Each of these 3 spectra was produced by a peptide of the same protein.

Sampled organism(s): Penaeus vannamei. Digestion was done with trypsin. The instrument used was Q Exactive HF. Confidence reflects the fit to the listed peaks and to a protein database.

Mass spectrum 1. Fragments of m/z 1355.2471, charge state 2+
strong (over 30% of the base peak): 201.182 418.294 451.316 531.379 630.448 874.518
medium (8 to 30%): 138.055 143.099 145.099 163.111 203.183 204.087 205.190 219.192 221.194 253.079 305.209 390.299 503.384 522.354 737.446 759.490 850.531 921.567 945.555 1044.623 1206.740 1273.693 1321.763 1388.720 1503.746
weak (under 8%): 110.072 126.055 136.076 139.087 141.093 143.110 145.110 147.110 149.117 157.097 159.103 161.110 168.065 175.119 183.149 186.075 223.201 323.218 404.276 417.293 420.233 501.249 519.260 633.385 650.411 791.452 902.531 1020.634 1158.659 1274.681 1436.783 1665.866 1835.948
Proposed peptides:
- [iTRAQ8plex]-LIVEDAVNDDN[Deamidated]SVVALSQAK[iTRAQ8plex] | 99%
Annotation: y1 (451.316), y2 (522.354), y3 (650.411), y4 (737.446), y5 (850.531), y6 (921.567), y7 (1020.634), y9 (1206.740), y10 (1321.763), y11 (1436.783), y13 (1665.866), y15 (1835.948), b1 (418.294), b2 (531.379), b3 (630.448), b4 (759.490), b5 (874.518), b6 (945.555), b7 (1044.623), b8 (1158.659), b9 (1273.693), b10 (1388.720), b11 (1503.746), y3-17 (633.385), a1 (390.299), a2 (503.384), cleaved tag (305.209)

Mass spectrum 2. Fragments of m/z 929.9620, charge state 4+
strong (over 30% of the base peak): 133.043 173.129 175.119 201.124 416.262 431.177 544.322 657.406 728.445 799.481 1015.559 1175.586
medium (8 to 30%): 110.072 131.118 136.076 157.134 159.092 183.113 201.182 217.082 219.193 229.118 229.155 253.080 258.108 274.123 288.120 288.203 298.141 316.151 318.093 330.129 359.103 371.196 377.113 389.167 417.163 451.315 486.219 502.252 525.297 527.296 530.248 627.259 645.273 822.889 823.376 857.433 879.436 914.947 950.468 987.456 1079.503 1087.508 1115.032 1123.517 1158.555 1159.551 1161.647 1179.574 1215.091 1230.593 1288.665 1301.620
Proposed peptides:
- LSDDVDLEQIAAETHGHVGADLAALC[Carbamidomethyl]SEAALQQIR | 99%
Annotation: y1 (175.119), y2 (288.203), y3 (416.262), y4 (544.322), y5 (657.406), y6 (728.445), y7 (799.481), y9 (1015.559), y10 (1175.586), y11 (1288.665), b2 (201.124), b3 (316.151), b4 (431.177), b5 (530.248), b6 (645.273), b21(2+) (1087.508), b23(2+) (1179.574), b24(2+) (1215.091), y4-17 (527.296), y10-17 (1158.555), b2-18 (183.113), b3-18 (298.141), b6-18 (627.259), a2 (173.129), a5 (502.252), SE internal (217.082), DL internal (229.118), EQ internal (258.108), LC[Carbamidomethyl] internal (274.123), SEA internal (288.120), SDD internal (318.093), DDV internal (330.129), C[Carbamidomethyl]SE-18 internal (359.103), LEQ internal (371.196), C[Carbamidomethyl]SE internal (377.113), SDDV internal (417.163), DLEQ internal (486.219), immonium H (110.072), immonium C(cam) (133.043), y10-17 isotope (1159.551)

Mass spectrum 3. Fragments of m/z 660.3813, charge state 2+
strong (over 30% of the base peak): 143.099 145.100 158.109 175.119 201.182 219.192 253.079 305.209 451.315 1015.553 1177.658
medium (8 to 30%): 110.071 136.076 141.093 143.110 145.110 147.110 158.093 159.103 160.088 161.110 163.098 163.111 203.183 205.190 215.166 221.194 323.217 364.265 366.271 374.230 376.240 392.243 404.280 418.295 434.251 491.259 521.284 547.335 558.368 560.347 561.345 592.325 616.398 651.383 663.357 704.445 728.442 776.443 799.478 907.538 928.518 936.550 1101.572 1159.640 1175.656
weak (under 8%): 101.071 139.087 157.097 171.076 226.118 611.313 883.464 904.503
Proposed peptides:
- [iTRAQ8plex]-SEAALQQIR | 99%
Annotation: y1 (175.119), y6 (728.442), y7 (799.478), y8 (928.518), b1 (392.243), b2 (521.284), b3 (592.325), b4 (663.357), b5 (776.443), b6 (904.503), y1-17 (158.093), precursor-18(2+) (651.383), immonium Q (101.071)

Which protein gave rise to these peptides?
vesicle-fusing ATPase (C7M84_002897, A0A423TPP0).

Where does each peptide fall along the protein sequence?
LIVEDAVNDDNSVVALSQAK (21-40), LSDDVDLEQIAAETHGHVGADLAALCSEAALQQIR (385-419), SEAALQQIR (411-419).

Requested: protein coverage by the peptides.
Out of 794 residues, 55; that is 7%.